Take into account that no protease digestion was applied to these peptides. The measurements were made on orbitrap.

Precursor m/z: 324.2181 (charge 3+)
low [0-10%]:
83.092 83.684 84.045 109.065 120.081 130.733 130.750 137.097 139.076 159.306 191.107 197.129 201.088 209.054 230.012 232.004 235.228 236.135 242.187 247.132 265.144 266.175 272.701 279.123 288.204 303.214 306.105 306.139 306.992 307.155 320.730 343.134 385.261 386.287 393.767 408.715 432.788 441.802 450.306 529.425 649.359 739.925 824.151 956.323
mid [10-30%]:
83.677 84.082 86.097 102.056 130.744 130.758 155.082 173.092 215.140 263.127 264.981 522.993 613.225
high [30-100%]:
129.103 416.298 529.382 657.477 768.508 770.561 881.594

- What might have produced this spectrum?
  AELKIKRL
Posterior probability: 98%

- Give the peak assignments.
  657.48 y5
529.38 y4
881.59 y7-H2O
770.56 y6
416.30 y3
86.10 imm. L/I
173.09 a2
102.06 imm. E
84.08 imm. K-NH3
450.31 y7++
84.05 imm. E-H2O
288.20 y2
201.09 b2
242.19 LK internal
320.73 y5-NH3++

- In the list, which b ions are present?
  b2.

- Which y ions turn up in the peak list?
  y2, y3, y4, y5, y6 and y7.